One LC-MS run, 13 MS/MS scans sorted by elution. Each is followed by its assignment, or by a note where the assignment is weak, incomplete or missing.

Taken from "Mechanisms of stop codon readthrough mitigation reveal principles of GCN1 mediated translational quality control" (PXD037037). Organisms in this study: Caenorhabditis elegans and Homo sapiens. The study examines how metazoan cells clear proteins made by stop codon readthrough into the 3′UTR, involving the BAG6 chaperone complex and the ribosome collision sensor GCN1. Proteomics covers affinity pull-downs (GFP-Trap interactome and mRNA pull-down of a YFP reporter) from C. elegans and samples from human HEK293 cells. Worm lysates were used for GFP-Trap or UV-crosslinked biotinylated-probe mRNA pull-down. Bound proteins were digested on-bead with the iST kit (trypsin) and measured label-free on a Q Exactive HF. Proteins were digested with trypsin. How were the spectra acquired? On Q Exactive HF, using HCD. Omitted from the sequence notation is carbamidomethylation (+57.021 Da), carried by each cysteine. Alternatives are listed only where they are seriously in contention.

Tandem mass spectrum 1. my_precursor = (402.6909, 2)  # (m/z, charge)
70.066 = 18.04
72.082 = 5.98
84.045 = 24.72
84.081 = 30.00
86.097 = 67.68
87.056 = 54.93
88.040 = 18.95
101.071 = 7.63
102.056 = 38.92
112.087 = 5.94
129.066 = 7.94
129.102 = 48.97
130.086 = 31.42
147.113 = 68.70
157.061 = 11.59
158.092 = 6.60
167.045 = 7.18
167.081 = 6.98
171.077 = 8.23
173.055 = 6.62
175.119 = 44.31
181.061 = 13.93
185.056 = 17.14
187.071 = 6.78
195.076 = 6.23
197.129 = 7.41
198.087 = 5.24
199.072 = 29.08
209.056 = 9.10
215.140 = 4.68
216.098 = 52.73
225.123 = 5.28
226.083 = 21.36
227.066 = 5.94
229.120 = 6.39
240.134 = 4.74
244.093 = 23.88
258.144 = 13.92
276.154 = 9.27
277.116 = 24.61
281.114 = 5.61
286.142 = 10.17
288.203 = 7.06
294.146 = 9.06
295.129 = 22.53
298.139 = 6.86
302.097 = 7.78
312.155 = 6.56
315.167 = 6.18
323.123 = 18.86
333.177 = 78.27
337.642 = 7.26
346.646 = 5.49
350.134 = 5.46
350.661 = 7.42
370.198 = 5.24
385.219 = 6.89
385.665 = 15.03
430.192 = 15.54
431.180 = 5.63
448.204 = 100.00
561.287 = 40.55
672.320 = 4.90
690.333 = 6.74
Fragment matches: 147.113 -> y1 +K | 276.154 -> y2 +E | 333.177 -> y3 +G | 448.204 -> y4 +D | 561.287 -> y5 +I | 690.333 -> y6 +E | 244.093 -> b2 +NE | 129.102 -> y1-H2O | 130.086 -> y1-NH3 | 258.144 -> y2-H2O | 315.167 -> y3-H2O | 430.192 -> y4-H2O | 431.180 -> y4-NH3 | 672.320 -> y6-H2O | 226.083 -> b2-H2O | 227.066 -> b2-NH3 | 87.056 -> a1 | 216.098 -> a2 | 173.055 -> internal-DG | 187.071 -> internal-GE | 229.120 -> internal-ID | 286.142 -> internal-IDG | 302.097 -> internal-DGE | 84.045 -> imm E-H2O | 84.081 -> imm K-NH3 | 86.097 -> imm L/I | 88.040 -> imm D | 102.056 -> imm E
Proposed sequence: NEIDGEK, probability 98%
Mods: none
Bonds covered: 6 of 6
Order taken from the database: none

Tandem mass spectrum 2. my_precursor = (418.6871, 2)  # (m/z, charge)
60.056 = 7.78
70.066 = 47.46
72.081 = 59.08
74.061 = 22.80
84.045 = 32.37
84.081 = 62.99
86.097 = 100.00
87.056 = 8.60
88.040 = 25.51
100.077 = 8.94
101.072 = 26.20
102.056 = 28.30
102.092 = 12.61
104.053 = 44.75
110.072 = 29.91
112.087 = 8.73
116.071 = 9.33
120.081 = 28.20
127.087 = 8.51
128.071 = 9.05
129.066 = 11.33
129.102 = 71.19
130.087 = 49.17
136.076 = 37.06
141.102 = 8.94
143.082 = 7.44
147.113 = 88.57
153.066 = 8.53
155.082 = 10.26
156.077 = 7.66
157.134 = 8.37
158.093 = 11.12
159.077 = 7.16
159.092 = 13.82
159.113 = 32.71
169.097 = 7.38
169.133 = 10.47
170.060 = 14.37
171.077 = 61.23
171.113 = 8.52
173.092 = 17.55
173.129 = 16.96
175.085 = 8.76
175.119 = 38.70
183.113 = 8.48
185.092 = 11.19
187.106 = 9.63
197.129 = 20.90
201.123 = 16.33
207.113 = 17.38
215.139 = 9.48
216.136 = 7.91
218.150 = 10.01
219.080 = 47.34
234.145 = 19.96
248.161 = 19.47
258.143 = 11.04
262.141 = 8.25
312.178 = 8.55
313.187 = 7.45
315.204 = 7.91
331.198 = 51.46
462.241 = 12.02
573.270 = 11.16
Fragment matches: 147.113 -> y1 +K | 234.145 -> y2 +S | 331.198 -> y3 +P | 462.241 -> y4 +M | 129.102 -> y1-H2O | 130.087 -> y1-NH3 | 216.136 -> y2-H2O | 313.187 -> y3-H2O | 573.270 -> y5-NH3 | 88.040 -> a1 | 219.080 -> a2 | 70.066 -> imm P | 84.045 -> imm Q-NH3 | 84.081 -> imm K-NH3 | 101.072 -> imm Q | 104.053 -> imm M
Proposed sequence: DMQMPSK, probability 75%

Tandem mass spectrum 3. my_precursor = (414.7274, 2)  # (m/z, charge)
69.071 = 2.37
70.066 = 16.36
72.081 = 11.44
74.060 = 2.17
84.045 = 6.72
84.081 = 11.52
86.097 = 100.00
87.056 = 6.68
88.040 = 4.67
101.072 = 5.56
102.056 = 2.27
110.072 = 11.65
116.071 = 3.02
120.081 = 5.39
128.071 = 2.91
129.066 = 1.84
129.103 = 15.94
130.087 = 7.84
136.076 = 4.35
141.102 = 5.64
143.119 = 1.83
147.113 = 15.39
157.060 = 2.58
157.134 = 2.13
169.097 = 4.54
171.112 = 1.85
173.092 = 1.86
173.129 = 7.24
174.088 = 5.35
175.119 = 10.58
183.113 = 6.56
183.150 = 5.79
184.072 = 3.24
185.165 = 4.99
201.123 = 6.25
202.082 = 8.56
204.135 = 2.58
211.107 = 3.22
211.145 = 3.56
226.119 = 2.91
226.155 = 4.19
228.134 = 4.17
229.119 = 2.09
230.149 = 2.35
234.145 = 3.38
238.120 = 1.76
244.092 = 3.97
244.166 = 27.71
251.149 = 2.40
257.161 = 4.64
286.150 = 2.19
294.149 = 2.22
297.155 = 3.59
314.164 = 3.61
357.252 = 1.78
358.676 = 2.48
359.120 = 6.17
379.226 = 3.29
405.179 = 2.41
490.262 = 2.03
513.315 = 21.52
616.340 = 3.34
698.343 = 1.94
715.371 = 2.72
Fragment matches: 147.113 -> y1 +K | 244.166 -> y2 +P | 357.252 -> y3 +I | 228.134 -> b2 +LN | 129.103 -> y1-H2O | 130.087 -> y1-NH3 | 226.155 -> y2-H2O | 698.343 -> y6-NH3 | 211.107 -> b2-NH3 | 183.150 -> internal-IP-CO | 201.123 -> internal-DI-CO | 211.145 -> internal-IP | 229.119 -> internal-DI | 244.092 -> internal-NE | 359.120 -> internal-NED | 70.066 -> imm P | 84.045 -> imm E-H2O | 84.081 -> imm K-NH3 | 86.097 -> imm L/I | 87.056 -> imm N | 88.040 -> imm D | 102.056 -> imm E
Proposed sequence: LNEDIPK, probability 75%

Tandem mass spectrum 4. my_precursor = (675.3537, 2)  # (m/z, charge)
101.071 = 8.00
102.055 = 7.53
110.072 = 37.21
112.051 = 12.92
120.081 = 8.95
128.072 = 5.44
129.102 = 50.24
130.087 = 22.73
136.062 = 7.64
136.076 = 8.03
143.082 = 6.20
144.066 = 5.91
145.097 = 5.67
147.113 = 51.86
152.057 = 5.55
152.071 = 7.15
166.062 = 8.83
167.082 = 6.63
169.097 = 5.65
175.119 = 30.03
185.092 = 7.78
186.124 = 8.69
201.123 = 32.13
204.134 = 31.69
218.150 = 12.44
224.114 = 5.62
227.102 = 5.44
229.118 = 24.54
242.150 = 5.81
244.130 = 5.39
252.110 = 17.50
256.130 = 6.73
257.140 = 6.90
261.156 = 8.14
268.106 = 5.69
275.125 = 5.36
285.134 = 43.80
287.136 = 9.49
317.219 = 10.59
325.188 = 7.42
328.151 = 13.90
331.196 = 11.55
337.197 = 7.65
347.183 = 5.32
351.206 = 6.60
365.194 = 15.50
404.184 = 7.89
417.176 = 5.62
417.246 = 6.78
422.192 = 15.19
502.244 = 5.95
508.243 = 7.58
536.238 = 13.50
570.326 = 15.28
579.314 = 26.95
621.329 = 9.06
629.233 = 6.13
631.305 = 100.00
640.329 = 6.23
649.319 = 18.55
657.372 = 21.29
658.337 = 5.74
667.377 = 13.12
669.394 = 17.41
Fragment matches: no ion series assigned
Proposed sequence: none found

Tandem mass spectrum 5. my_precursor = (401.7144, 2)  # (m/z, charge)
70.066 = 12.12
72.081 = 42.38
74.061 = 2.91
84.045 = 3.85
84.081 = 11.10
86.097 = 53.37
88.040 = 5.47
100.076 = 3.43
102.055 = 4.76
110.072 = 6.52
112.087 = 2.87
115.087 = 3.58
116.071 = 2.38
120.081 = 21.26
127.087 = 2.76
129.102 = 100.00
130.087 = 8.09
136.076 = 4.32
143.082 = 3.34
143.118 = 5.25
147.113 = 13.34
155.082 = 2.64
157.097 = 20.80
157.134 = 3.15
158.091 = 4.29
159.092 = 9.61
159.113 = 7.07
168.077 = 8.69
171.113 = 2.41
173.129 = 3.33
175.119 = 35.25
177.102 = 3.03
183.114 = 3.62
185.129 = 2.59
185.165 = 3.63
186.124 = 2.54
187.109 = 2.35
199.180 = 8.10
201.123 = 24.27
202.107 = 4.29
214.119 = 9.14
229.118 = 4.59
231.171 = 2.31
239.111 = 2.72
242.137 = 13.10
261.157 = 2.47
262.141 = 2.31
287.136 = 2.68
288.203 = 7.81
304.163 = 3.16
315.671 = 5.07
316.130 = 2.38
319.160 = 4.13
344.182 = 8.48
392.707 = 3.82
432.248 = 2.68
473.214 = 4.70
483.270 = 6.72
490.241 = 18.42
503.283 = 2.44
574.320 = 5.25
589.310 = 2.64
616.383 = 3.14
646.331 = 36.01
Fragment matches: 175.119 -> y1 +R | 304.163 -> y2 +E | 490.241 -> y3 +W | 589.310 -> y4 +V | 646.331 -> y5 +G | 157.097 -> b2 +GV | 214.119 -> b3 +G | 158.091 -> y1-NH3 | 287.136 -> y2-NH3 | 473.214 -> y3-NH3 | 129.102 -> a2 | 186.124 -> a3 | 392.707 -> parent-H2O^2 | 316.130 -> internal-WE | 72.081 -> imm V | 84.045 -> imm E-H2O | 102.055 -> imm E | 112.087 -> imm R-NH3 | 159.092 -> imm W
Proposed sequence: GVGVWER, probability 80%

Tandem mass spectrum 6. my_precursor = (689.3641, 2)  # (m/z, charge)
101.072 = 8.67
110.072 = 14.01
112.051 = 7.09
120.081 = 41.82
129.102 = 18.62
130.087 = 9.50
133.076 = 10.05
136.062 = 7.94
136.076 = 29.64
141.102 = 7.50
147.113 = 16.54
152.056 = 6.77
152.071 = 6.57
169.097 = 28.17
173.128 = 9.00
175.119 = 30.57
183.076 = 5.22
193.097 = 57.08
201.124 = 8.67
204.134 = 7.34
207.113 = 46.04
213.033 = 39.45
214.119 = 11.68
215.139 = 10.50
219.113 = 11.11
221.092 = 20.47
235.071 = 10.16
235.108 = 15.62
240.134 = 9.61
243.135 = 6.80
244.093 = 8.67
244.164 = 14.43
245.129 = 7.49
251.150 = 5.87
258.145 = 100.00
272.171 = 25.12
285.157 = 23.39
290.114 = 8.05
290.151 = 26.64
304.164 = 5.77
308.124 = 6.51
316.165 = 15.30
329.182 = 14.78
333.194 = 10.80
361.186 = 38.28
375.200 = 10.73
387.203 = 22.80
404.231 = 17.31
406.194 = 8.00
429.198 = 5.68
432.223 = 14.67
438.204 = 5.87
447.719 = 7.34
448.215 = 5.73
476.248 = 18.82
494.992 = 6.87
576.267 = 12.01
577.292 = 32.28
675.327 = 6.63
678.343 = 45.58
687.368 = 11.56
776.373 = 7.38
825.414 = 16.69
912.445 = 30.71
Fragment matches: no ion series assigned
Proposed sequence: none found

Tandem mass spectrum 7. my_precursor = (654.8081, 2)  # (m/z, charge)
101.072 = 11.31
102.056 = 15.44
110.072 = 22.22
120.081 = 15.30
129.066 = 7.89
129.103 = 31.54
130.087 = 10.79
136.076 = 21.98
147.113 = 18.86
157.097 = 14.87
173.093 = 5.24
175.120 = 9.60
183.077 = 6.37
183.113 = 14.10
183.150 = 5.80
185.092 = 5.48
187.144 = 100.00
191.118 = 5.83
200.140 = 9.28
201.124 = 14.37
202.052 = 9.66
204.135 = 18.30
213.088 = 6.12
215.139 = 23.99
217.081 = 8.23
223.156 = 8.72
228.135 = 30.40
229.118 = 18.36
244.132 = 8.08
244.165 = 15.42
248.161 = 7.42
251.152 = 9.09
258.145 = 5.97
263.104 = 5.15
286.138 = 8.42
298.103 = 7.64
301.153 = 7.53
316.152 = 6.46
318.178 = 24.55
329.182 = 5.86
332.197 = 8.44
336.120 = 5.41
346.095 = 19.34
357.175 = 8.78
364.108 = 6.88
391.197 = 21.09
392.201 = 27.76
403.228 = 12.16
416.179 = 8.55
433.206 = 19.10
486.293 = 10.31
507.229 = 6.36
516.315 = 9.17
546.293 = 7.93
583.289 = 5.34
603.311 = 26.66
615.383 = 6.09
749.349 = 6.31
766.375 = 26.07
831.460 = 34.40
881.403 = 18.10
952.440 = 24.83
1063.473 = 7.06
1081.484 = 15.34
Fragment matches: no ion series assigned
Proposed sequence: no reliable match

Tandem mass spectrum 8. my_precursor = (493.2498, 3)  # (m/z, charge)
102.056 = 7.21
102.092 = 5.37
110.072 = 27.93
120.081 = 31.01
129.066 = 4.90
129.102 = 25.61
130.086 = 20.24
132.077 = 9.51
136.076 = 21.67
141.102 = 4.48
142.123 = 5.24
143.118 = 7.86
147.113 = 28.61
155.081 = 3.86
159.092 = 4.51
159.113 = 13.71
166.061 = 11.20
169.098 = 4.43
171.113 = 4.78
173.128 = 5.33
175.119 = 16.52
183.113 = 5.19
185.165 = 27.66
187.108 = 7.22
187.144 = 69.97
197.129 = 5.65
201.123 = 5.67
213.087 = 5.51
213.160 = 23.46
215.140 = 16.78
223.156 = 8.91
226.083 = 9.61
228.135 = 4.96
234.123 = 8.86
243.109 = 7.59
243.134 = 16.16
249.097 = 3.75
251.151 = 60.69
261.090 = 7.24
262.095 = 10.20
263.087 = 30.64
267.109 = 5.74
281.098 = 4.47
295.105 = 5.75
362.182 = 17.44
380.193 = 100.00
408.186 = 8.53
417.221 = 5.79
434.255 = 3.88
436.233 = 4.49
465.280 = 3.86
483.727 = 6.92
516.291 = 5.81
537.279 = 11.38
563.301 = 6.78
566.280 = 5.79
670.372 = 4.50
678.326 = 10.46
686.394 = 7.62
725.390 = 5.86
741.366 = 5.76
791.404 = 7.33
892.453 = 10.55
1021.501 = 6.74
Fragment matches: 147.113 -> y1 +K | 434.255 -> y3 +MR | 563.301 -> y4 +E | 678.326 -> y5 +D | 791.404 -> y6 +L | 892.453 -> y7 +T | 1021.501 -> y8 +E | 215.140 -> b2 +TI | 129.102 -> y1-H2O | 130.086 -> y1-NH3 | 566.280 -> y9-H2O^2 | 197.129 -> b2-H2O | 187.144 -> a2 | 102.056 -> imm E
Proposed sequence: TINQETLDEMRK, probability 99%
Mods: none
Bonds covered: 8 of 11
Order taken from the database: T1-I2, N3-Q4, M10-R11

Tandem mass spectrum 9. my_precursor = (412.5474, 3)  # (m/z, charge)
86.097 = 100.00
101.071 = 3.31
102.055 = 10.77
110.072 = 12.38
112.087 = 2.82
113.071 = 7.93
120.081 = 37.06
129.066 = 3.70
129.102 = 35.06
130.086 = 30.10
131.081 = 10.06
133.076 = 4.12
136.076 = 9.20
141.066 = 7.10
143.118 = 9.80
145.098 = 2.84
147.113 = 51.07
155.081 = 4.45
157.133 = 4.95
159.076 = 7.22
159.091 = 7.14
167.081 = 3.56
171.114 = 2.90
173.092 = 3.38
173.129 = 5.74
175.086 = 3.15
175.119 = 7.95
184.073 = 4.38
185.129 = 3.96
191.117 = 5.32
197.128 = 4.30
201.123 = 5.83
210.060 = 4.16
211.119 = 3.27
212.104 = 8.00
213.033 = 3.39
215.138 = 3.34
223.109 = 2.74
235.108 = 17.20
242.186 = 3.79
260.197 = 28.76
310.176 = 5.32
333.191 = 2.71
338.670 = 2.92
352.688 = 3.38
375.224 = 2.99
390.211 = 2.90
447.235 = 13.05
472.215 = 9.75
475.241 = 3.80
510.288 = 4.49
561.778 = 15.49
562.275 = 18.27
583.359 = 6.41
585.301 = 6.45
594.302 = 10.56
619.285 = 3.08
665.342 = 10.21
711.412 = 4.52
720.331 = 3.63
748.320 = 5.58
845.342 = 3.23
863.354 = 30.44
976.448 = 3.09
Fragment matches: 147.113 -> y1 +K | 260.197 -> y2 +L | 375.224 -> y3 +D | 561.778 -> y9^2 | 185.129 -> b2 +IA | 585.301 -> b5 +RED | 976.448 -> b8 +FED | 129.102 -> y1-H2O | 130.086 -> y1-NH3 | 242.186 -> y2-H2O | 157.133 -> a2 | 472.215 -> internal-ARED | 86.097 -> imm L/I | 102.055 -> imm E | 112.087 -> imm R-NH3 | 120.081 -> imm F | 562.275 -> y9^2+i
Proposed sequence: IAREDFEDLK, probability 90%
Mods: none
Bonds covered: 6 of 9
Order taken from the database: R3-D5, F6-E7

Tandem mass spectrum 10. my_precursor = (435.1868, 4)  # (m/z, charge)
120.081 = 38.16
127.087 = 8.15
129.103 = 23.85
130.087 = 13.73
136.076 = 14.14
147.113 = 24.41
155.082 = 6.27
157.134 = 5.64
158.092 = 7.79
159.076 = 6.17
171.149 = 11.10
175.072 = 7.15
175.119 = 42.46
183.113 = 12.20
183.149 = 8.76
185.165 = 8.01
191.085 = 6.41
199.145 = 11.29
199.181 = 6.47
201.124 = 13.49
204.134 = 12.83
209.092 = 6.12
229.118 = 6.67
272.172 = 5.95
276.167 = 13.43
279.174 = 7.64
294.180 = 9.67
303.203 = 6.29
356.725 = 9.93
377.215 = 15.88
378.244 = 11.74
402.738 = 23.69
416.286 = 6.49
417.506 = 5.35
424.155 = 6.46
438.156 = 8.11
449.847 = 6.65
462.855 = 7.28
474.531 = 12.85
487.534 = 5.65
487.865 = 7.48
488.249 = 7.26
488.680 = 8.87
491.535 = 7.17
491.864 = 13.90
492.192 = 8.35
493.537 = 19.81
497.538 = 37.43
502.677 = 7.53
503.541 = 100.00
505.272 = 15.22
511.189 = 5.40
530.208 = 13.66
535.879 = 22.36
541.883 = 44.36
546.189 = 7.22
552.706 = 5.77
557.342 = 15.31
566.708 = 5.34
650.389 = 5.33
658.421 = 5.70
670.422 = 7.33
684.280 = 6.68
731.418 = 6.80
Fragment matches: no ion series assigned
Proposed sequence: unknown

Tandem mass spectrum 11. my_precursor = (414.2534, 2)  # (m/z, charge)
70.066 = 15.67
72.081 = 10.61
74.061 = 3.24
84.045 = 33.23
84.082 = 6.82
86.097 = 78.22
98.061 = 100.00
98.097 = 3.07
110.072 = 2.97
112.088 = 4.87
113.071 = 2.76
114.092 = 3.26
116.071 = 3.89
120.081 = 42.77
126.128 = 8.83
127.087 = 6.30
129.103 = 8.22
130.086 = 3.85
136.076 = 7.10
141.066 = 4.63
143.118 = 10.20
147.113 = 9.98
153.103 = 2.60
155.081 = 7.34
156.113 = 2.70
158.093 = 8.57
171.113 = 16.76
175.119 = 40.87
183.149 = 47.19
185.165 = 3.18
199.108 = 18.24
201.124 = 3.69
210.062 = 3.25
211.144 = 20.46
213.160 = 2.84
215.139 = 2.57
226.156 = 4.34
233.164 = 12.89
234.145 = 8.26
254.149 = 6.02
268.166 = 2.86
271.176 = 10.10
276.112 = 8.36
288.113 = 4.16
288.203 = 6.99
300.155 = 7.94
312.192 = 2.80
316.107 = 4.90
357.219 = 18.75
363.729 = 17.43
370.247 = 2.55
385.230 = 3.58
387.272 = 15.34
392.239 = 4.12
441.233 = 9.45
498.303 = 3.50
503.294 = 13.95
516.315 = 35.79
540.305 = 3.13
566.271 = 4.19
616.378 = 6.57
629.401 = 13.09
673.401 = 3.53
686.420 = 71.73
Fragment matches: 175.119 -> y1 +R | 288.203 -> y2 +L | 387.272 -> y3 +V | 516.315 -> y4 +E | 629.401 -> y5 +I | 363.729 -> y6^2 +P | 199.108 -> b2 +TP | 312.192 -> b3 +I | 441.233 -> b4 +E | 540.305 -> b5 +V | 158.093 -> y1-NH3 | 271.176 -> y2-NH3 | 370.247 -> y3-NH3 | 498.303 -> y4-H2O | 74.061 -> a1 | 171.113 -> a2 | 70.066 -> imm P | 72.081 -> imm V | 84.045 -> imm E-H2O | 86.097 -> imm L/I | 112.088 -> imm R-NH3
Proposed sequence: TPIEVLR, probability 65% / TPEIVLR, probability 10%

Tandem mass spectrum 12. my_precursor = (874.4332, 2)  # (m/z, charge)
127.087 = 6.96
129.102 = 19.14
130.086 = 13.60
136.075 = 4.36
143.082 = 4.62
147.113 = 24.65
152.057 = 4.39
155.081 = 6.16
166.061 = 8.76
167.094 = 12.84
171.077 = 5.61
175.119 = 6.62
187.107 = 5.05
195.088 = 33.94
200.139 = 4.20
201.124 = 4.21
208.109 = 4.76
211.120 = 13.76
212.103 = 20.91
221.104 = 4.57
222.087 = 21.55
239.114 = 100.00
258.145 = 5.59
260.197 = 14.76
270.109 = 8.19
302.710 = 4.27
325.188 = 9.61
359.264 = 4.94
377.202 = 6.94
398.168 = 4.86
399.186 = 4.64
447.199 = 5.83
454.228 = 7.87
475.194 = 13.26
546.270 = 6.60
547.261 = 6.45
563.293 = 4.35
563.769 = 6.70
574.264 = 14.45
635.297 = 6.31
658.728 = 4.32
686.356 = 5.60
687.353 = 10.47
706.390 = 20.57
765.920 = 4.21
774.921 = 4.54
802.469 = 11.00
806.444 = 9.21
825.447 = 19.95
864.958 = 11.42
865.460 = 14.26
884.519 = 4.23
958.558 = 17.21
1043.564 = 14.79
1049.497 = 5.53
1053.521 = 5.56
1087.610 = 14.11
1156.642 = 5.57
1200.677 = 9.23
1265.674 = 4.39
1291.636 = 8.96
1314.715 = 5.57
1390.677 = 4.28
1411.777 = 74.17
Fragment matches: 147.113 -> y1 +K | 377.202 -> y3 +TE | 635.297 -> y5 +EE | 475.194 -> b4 | 574.264 -> b5 +V | 687.353 -> b6 +I | 129.102 -> y1-H2O | 130.086 -> y1-NH3 | 258.145 -> y2-H2O | 865.460 -> b8-H2O | 447.199 -> a4 | 546.270 -> a5
Proposed sequence: [-17.0265]-QPEHVIPVVMEETEK, probability 75%

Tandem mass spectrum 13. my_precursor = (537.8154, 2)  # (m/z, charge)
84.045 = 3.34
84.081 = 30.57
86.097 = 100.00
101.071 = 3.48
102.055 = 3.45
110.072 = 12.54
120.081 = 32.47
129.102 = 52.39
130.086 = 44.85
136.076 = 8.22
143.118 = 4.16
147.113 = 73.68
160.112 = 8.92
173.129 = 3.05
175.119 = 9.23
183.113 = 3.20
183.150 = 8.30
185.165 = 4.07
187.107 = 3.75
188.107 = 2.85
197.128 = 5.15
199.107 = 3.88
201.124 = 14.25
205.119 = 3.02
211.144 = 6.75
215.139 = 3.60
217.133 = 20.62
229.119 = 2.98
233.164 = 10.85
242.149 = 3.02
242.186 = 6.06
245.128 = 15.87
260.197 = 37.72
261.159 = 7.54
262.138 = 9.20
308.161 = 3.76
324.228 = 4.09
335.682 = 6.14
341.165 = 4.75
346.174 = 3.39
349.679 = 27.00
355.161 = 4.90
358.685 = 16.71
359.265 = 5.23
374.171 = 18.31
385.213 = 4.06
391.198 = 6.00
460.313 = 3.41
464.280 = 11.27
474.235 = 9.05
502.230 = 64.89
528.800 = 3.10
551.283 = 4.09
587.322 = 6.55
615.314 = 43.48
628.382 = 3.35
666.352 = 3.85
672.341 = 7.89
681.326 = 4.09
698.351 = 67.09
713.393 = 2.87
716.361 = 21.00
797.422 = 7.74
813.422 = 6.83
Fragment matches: 147.113 -> y1 +K | 260.197 -> y2 +L | 359.265 -> y3 +V | 460.313 -> y4 +T | 245.128 -> b2 +MI | 615.314 -> b5 +LQE | 716.361 -> b6 +T | 129.102 -> y1-H2O | 130.086 -> y1-NH3 | 242.186 -> y2-H2O | 698.351 -> b6-H2O | 797.422 -> b7-H2O | 217.133 -> a2 | 587.322 -> a5 | 528.800 -> parent-H2O^2 | 173.129 -> internal-TV-CO | 183.113 -> internal-TV-H2O | 201.124 -> internal-TV | 242.149 -> internal-LQ | 84.045 -> imm E-H2O | 84.081 -> imm K-NH3 | 86.097 -> imm L/I | 101.071 -> imm Q | 102.055 -> imm E
Proposed sequence: MILQETVLK, probability 45%